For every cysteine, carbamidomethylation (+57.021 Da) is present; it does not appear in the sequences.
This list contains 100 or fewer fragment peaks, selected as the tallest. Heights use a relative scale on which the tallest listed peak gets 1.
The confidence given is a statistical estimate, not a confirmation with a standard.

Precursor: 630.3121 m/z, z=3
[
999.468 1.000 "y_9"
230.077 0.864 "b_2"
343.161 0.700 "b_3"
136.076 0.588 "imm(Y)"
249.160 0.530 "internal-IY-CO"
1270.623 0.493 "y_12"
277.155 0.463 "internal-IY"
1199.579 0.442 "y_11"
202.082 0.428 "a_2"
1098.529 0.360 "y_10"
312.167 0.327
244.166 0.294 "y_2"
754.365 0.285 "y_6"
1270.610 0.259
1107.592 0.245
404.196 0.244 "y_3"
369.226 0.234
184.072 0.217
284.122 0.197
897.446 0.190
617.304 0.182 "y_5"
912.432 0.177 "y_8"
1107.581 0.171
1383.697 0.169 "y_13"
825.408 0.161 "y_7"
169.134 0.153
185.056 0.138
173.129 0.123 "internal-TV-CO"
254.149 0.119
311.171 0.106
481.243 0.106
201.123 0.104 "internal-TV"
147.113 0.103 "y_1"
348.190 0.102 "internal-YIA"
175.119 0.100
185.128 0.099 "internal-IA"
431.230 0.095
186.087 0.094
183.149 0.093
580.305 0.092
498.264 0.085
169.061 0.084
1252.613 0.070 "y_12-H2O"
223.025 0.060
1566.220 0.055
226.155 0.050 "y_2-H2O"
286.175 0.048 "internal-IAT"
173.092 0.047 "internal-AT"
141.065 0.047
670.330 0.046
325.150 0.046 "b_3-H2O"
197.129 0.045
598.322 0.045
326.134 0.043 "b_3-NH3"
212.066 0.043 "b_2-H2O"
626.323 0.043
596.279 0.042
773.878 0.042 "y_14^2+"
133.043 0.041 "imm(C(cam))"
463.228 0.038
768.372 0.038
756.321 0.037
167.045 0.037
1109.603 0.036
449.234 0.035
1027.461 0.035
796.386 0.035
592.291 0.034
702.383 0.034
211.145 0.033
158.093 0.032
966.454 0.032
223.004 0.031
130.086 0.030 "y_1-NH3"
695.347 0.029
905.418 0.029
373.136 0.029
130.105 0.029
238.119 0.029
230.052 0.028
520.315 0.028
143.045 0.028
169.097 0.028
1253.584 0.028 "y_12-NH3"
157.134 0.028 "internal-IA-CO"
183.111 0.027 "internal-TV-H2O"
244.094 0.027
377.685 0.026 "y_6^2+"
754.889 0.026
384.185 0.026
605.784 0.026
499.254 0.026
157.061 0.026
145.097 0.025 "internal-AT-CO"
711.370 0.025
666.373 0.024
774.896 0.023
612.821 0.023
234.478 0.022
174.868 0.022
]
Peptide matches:
1. NDIYIATVSSAHNVCPK: 99%
Elemental formula: C81H129N23O27S
Calculated mass: 1887.9149 Da
Matched intensity: 65%
Backbone bonds with an ion: 14 of 16
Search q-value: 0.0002
From protein: Rab GDP dissociation inhibitor (BJF96_g142, A0A2J8CHB7)
Taxon: Verticillium dahliae
Neutral mass: 1887.914 Da
Residues whose order the peaks leave open: N1-D2, N13-V14

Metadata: Sample source (organism): Verticillium dahliae JR2. Digested with trypsin. For these measurements the instrument was Q Exactive HF. Fragment m/z values are singly charged equivalents where a charge could be assigned, and as recorded otherwise.